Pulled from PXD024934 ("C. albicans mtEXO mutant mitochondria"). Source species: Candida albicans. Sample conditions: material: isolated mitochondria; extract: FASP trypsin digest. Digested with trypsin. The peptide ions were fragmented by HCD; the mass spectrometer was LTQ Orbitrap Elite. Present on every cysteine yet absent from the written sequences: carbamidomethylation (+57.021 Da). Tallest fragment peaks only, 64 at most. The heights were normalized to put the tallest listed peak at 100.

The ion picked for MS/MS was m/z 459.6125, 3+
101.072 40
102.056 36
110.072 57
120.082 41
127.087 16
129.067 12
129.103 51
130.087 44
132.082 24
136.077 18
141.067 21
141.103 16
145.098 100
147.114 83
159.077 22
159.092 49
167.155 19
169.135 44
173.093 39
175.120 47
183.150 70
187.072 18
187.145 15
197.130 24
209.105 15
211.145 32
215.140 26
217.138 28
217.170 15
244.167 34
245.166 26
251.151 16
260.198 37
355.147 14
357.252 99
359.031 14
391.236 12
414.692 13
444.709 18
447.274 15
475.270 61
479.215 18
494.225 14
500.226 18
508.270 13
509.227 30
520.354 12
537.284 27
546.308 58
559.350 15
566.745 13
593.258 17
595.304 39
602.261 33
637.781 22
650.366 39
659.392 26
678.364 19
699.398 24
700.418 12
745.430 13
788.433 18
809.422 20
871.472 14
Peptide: ELIHALETLPIK
Certainty: 0.90
Modifications: none
Elemental formula: C64H109N15O18
Theoretical neutral mass: 1375.8075 Da
Precursor mass error: +5.9 ppm
Explained intensity: 32%
Bonds covered: 4 of 11
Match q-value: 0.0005
Order taken from the database: E1-L6, E7-L9
Interpreted peaks:
147.114,y1
260.198,y2
357.252,y3
700.418,y6
129.103,y1-H2O
130.087,y1-NH3
475.270,b4-H2O
546.308,b5-H2O
659.392,b6-H2O
788.433,b7-H2O
102.056,a1
215.140,a2
110.072,Imm-H